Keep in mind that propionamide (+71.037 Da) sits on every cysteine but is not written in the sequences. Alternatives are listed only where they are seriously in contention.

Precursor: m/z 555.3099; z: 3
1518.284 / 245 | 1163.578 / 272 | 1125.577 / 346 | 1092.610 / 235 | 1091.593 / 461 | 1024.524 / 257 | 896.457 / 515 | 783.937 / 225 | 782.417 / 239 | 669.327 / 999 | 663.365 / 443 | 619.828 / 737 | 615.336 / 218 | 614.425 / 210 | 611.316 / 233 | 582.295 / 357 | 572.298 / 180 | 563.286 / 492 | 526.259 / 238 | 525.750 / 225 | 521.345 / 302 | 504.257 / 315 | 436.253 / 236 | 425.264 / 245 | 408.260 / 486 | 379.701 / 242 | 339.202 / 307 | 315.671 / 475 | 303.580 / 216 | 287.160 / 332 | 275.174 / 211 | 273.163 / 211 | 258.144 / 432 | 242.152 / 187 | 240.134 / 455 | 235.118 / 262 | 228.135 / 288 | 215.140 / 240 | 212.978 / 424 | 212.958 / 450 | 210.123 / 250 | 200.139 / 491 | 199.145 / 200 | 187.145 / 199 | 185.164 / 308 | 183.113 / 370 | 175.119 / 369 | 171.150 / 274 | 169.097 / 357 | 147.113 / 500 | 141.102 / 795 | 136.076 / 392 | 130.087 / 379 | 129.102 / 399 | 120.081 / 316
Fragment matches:
  175.119 y1
  425.264 y3
  669.327 y5
  782.417 y6
  896.457 y7
  1024.524 y8
  1125.577 y9
  563.286 y9++
  619.828 y10++
  228.135 b2
  504.257 y8-NH3++
  611.316 y10-NH3++
  210.123 b2-H2O
  408.260 b4-H2O
  521.345 b5-H2O
  1092.610 b10-H2O
  200.139 a2
First choice: QVVVITQNIDELHR (confident)
Modifications: none
Precursor error: +1.5 ppm
Cleavages seen: 9 of 13
Source protein: NAD-dependent protein deacylase sirtuin-5, mitochondrial (SIRT5, Q3ZBQ0)
Position in protein: 134-147
Species: Bos taurus
Measured neutral mass: 1662.908 Da
Residues whose order the peaks leave open: Q1-V2, D10-E11, L12-H13
Apparently also in the isolation window: PAAVPHGAGYELLIQK (3+), giving y1 147.113, b2 169.097, b3 240.134, y2 275.174, b4 339.202, b5 436.253, y5 614.425, b12 1163.578

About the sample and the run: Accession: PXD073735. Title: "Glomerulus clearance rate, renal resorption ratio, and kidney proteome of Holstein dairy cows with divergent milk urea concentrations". The sample analysed here came from Bos taurus. Sample conditions: strain: German Holstein; material: kidney cortex and medulla; medium: total mixed ration, 15% crude protein. Digest: trypsin. MS used: Q Exactive HF.